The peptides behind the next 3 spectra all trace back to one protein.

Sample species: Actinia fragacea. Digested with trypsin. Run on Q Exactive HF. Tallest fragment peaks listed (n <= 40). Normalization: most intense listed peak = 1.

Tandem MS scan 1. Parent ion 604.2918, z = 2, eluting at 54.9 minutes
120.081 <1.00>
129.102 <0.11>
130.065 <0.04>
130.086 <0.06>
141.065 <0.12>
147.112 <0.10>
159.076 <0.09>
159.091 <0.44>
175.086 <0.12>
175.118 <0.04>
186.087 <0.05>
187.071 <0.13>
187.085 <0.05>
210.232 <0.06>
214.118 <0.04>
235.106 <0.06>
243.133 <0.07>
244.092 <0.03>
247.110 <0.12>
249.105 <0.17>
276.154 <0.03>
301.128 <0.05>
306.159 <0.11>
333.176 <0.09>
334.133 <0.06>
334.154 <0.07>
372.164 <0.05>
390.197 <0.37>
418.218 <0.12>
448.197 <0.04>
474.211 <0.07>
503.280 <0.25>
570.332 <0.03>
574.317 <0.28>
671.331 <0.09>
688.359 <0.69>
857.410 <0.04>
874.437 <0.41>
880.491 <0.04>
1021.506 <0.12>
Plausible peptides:
  ADFWNALGGEK (0.99)
Annotated peaks: Imm-F = 120.081 | y7 = 688.359 | Imm-W = 159.091 | y8 = 874.437 | y4 = 390.197 | y6 = 574.317 | y5 = 503.280 | b2 = 187.071 | y9 = 1021.506 | FW-CO internal = 306.159 | y1-H2O = 129.102 | y1 = 147.112 | a2 = 159.076 | y3 = 333.176 | y7-NH3 = 671.331 | FW internal = 334.154 | y1-NH3 = 130.086 | WNA internal = 372.164 | WN internal = 301.128 | NA internal = 186.087 | FWN internal = 448.197 | GGE internal = 244.092 | y2 = 276.154

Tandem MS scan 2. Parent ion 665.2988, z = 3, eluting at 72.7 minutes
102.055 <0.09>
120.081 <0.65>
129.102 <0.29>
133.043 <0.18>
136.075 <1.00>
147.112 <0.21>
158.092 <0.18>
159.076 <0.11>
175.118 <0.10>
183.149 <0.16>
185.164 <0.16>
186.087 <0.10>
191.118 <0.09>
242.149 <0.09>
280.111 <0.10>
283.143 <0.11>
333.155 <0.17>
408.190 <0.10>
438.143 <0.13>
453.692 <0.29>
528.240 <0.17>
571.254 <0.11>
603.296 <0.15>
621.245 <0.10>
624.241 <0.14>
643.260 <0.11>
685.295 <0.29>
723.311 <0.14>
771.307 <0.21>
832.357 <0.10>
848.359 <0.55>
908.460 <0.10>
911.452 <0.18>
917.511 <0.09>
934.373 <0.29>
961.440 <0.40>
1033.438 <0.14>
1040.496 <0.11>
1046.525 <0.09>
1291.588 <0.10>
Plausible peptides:
  FYKGDC[Carbamidomethyl]YVIYNC[Carbamidomethyl]YTK (0.98)
Annotated peaks: Imm-Y = 136.075 | Imm-F = 120.081 | y6 = 848.359 | y7 = 961.440 | y5 = 685.295 | y1-H2O = 129.102 | b7 = 934.373 | y1 = 147.112 | b6 = 771.307 | Imm-C(cam) = 133.043 | b8 = 1033.438 | YNC[Carbamidomethyl] internal = 438.143 | y4 = 571.254 | a2 = 283.143 | b10-H2O = 1291.588

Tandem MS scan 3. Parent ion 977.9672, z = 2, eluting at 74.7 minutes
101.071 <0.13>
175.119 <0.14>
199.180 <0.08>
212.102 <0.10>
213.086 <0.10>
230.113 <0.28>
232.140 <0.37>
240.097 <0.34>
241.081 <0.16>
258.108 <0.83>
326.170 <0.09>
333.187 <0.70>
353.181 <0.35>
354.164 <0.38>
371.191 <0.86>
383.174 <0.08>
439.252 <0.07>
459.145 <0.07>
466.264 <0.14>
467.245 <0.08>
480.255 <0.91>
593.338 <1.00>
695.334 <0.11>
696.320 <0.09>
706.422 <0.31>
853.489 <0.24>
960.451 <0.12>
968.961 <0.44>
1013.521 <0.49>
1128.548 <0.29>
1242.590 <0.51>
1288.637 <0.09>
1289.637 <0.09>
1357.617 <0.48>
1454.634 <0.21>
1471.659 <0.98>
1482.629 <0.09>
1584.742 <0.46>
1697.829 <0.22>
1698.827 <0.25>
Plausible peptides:
  QELLNDNDC[Carbamidomethyl]FILFTGR (0.99)
Annotated peaks: y5 = 593.338 | y12 = 1471.659 | y4 = 480.255 | b3 = 371.191 | b2 = 258.108 | y3 = 333.187 | y10 = 1242.590 | y8 = 1013.521 | y11 = 1357.617 | y13 = 1584.742 | p-H2O 2+ = 968.961 | b3-NH3 = 354.164 | y2 = 232.140 | b3-H2O = 353.181 | b2-H2O = 240.097 | y6 = 706.422 | y9 = 1128.548 | a2 = 230.113 | y14 isotope = 1698.827 | y7 = 853.489 | y14 = 1697.829 | y12-NH3 = 1454.634 | b2-NH3 = 241.081 | y1 = 175.119 | b4-H2O = 466.264 | a1 = 101.071 | b6-H2O = 695.334 | b6-NH3 = 696.320 | b4-NH3 = 467.245 | NDND internal = 459.145

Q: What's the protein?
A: Adseverin-like (LOC116296709, A0A6P8I6H3, Actinia tenebrosa).

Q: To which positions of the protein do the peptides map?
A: FYKGDCYVIYNCYTK (42-56), QELLNDNDCFILFTGR (289-304), ADFWNALGGEK (616-626).

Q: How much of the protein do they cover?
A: Covered residues: 42/836 (5%).